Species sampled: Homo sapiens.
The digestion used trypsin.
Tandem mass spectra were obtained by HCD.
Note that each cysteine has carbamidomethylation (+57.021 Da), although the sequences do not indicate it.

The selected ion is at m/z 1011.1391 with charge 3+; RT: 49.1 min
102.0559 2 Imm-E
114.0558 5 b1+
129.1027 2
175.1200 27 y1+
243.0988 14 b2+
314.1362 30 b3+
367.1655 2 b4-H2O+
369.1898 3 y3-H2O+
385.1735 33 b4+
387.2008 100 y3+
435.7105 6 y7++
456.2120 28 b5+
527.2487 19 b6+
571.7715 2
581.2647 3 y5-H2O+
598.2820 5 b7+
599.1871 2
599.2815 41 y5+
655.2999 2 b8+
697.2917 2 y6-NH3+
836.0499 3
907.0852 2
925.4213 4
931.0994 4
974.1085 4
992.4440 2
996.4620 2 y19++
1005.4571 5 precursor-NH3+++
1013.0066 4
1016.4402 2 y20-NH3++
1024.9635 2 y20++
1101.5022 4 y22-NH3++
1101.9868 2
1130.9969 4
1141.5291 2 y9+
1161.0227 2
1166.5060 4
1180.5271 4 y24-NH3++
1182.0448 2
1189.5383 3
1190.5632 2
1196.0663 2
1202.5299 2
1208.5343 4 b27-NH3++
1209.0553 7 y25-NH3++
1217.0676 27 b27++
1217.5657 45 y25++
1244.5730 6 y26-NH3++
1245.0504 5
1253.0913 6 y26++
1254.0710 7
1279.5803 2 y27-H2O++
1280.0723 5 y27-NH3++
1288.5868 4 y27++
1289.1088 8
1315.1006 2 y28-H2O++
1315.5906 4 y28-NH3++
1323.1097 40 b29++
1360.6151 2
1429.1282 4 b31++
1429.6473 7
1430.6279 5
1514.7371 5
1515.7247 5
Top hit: (+42.01)-AEAAAAAGGTGLGAGASYGSAADRDRDPDPDR (prob. 90%)
Chemical formula: C122H191N41O50
Theoretical neutral mass: 3030.3663 Da
Stretches of unproven order: G9-L12, A14-D23, R24-D25, R26-D27, P28-D29, P30-D31